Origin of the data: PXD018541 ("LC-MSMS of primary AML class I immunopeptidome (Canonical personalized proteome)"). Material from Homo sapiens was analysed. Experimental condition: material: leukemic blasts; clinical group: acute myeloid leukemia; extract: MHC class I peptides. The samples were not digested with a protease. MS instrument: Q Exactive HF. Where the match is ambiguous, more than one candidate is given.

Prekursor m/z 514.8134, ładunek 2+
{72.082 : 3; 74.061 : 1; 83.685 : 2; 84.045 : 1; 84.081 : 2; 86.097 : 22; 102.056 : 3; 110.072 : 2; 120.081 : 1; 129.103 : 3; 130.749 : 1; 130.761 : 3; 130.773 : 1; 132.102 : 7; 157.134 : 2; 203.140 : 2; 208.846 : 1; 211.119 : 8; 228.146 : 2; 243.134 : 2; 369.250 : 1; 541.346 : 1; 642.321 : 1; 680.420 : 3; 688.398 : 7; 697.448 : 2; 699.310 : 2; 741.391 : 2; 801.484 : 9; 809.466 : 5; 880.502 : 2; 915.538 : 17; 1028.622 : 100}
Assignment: ARISLREAL 99%
Modified residues: none
Calculated monoisotopic mass: 1027.6138 Da
Precursor mass error: -1.5 ppm
Share of listed intensity explained: 78%
Backbone bonds with an ion: 6 of 8
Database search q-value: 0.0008
Protein: DnaJ homolog subfamily B member 1 (DNAJB1, P25685)
Residues: 258-266
Protein's organism: Homo sapiens
Matched peaks: immonium E-H2O 84.045; immonium L/I 86.097; immonium E 102.056; y1 132.102; y2 203.140; b2-NH3 211.119; b2 228.146; b5 541.346; b6-NH3 680.420; y6 688.398; b6 697.448; y7 801.484; b7-NH3 809.466; b8-NH3 880.502; precursor 1028.622